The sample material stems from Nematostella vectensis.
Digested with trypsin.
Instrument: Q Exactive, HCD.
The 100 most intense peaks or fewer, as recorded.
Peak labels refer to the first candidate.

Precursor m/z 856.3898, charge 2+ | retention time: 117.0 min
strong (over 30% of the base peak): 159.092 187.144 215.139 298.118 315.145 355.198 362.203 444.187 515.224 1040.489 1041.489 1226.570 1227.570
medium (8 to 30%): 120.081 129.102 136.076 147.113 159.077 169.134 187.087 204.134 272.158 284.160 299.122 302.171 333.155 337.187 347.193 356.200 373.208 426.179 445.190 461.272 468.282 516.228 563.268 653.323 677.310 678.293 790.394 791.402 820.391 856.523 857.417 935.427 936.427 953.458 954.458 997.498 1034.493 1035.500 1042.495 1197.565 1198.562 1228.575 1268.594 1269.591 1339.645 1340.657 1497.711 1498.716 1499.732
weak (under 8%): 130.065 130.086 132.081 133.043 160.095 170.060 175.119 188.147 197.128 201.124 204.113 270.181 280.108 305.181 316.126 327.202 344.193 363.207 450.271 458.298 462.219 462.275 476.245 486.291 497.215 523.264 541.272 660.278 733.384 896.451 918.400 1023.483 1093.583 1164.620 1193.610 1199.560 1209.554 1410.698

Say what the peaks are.
159.09 immonium W, 515.22 b4, 298.12 b2-H2O, 444.19 b3, 362.20 y4, 1197.57 y11, 935.43 y9, 1034.49 y10, 1268.59 y12, 1198.56 y11 M+1, 129.10 y1-H2O, 461.27 y5, 516.23 b4 M+1, 136.08 immonium Y, 204.13 y2, 678.29 b5, 936.43 y9 M+1, 1269.59 y12 M+1, 445.19 b3 M+1, 1035.50 y10 M+1, 147.11 y1, 820.39 y8, 426.18 b3-H2O, 299.12 b2-H2O M+1, 1199.56 y11 M+2, 344.19 y4-H2O, 305.18 y3, 660.28 b5-H2O, 497.22 b4-H2O, 160.10 immonium W M+1, 316.13 b2, 130.09 y1-NH3, 462.28 y5 M+1, 918.40 y9-NH3, 363.21 y4 M+1

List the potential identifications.
1. (+42.01)-SWQAYVDNNMVGTGK, 99%

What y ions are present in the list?
y1, y2, y3, y4, y5, y8, y9, y10, y11 and y12.

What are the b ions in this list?
b2, b3, b4 and b5.

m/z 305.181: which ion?
m/z 305.181 corresponds to y3, i.e. the last 3 residues (TGK), charge 1+.